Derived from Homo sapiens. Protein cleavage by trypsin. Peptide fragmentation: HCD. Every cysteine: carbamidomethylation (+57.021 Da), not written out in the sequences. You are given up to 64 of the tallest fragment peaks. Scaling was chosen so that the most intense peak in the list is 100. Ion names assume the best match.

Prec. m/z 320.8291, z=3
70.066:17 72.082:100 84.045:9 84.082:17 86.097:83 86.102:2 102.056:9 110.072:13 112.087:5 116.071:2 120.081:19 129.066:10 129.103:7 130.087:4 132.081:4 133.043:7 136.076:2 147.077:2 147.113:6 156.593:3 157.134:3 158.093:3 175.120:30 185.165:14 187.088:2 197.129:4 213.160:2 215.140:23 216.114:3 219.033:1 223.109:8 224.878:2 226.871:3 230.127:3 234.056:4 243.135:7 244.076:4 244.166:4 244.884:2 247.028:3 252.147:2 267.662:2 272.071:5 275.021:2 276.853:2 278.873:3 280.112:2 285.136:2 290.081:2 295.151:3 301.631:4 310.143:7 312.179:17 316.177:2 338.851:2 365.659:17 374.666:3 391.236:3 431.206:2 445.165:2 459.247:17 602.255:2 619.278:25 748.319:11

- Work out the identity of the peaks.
  175.120 y_1 | 312.179 y_2 | 156.593 y_2^2 | 459.247 y_3 | 230.127 y_3^2 | 619.278 y_4 | 310.143 y_4^2 | 748.319 y_5 | 374.666 y_5^2 | 431.206 y_6^2 | 213.160 b_2 | 158.093 y_1-NH3 | 295.151 y_2-NH3 | 602.255 y_4-NH3 | 301.631 y_4-NH3^2 | 365.659 y_5-H2O^2 | 185.165 a_2 | 215.140 internal LE-CO | 243.135 internal LE | 272.071 internal EC-H2O | 285.136 internal FH | 290.081 internal EC | 445.165 internal CFH | 72.082 immonium V | 84.045 immonium E-H2O | 86.097 immonium L/I | 102.056 immonium E | 110.072 immonium H | 112.087 immonium R-NH3 | 120.081 immonium F | 133.043 immonium C(cam)

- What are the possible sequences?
  1. VLECFHR: 99%

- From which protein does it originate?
  MAP kinase-activated protein kinase 3 (MAPKAPK3, Q16644), residues 58 to 64.